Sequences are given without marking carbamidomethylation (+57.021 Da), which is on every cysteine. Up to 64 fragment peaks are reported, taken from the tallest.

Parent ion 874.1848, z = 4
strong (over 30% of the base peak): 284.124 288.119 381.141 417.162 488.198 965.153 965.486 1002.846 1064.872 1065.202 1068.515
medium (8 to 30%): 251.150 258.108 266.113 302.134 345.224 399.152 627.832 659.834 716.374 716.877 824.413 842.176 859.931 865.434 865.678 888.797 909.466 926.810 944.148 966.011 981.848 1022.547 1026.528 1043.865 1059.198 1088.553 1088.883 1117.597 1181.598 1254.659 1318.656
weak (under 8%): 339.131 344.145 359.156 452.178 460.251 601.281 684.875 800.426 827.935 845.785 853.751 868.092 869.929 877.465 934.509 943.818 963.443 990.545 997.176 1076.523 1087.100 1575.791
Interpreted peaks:
| m/z | ion |
|---|---|
| 251.150 | int(IH) |
| 258.108 | int(ADA) |
| 284.124 | b(3)-H2O |
| 288.119 | int(TAD) |
| 302.134 | b(3) |
| 344.145 | int(LDD) |
| 345.224 | y(3) |
| 359.156 | int(TADA) |
| 399.152 | b(4)-H2O |
| 417.162 | b(4) |
| 460.251 | y(4) |
| 488.198 | b(5) |
| 601.281 | b(6) |
| 627.832 | y(11)-CH4SO++ |
| 659.834 | y(11)++ |
| 716.374 | y(12)++ |
| 716.877 | y(12)++ M+1 |
| 800.426 | y(7)-CH4SO |
| 824.413 | y(14)++ |
| 827.935 | y(15)-CH4SO++ |
| 859.931 | y(15)++ |
| 869.929 | parent-NH3++++ |
| 877.465 | y(16)-CH4SO++ |
| 909.466 | y(16)++ |
| 926.810 | y(24)+++ |
| 965.153 | y(25)+++ |
| 965.486 | y(25)+++ M+1 |
| 966.011 | y(17)++ |
| 990.545 | y(18)-CH4SO++ |
| 1002.846 | y(26)+++ |
| 1022.547 | y(18)++ |
| 1026.528 | y(27)+++ |
| 1064.872 | y(28)+++ |
| 1065.202 | y(28)+++ M+1 |
| 1068.515 | y(9) |
| 1117.597 | y(10)-CH4SO |
| 1181.598 | y(10) |
| 1254.659 | y(11)-CH4SO |
| 1318.656 | y(11) |
Assignment: [Acetyl]-STADALDDENTFKILVATDIHLGFM[Oxidation]EKDAVR, 99%
Formula: C152H241N39O53S | Precursor error: +0.5 ppm | Intensity explained: 77% | Backbone bonds with an ion: 16 of 30 | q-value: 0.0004 | Taxon: Homo sapiens | Stretches of unproven order: S1-A3, D8-K13, T18-D19, G23-K27, A29-R31

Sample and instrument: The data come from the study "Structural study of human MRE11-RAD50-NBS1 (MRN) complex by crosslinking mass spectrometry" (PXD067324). Sampled organism(s): Homo sapiens. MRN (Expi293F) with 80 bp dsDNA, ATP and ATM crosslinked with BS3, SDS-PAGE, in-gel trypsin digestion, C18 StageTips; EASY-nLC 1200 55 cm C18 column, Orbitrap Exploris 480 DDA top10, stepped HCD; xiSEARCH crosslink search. The enzyme used for digestion was trypsin. Data were collected on Orbitrap Exploris 480. Fragment peaks have been charge-reduced to 1+ wherever their charge could be determined.